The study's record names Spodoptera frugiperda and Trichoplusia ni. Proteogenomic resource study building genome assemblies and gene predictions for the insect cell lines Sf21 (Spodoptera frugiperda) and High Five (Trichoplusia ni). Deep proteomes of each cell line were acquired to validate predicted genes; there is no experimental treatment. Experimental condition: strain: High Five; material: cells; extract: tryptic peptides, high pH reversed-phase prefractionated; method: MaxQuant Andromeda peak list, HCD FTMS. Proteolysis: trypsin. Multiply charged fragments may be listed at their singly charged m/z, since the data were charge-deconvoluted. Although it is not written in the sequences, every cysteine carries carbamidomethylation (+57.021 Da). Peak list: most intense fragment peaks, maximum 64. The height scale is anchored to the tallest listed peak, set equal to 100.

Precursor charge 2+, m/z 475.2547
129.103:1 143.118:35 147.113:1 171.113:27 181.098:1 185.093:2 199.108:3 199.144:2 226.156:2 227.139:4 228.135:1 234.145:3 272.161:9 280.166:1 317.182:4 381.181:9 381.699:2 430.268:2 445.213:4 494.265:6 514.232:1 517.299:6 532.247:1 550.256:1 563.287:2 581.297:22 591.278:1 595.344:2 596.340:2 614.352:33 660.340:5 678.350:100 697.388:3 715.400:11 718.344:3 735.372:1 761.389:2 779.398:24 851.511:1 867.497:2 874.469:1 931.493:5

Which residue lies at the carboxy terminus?
K, that is, lysine.

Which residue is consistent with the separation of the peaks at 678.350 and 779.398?
The gap comes to 101.048. The residue that fits is threonine (T), residue mass 101.048.

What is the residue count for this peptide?
9 amino acid residues.

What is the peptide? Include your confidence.
1) GITPSIM(+15.99)SK, high

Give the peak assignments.
y1 = 147.11; y2 = 234.15; y3 = 381.18; y4 = 494.27; y5 = 581.30; y6 = 678.35; y7 = 779.40; b2 = 171.11; b3 = 272.16; y1-18 = 129.10; y3-64 = 317.18; y4-64 = 430.27; y5-64 = 517.30; y5-18 = 563.29; y6-64 = 614.35; y6-18 = 660.34; y7-64 = 715.40; y7-18 = 761.39; y8-18 = 874.47; a2 = 143.12; internal TP-18 = 181.10; internal PS = 185.09; internal TP = 199.11; internal PSIM(+15.99) = 445.21; internal PSIM(+15.99)S = 532.25

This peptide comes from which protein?
T-complex protein 1 subunit theta (LOC118276309, A0A2H1VHH7, Spodoptera frugiperda), residues 163 to 171 (other genes whose proteins hold it: 1).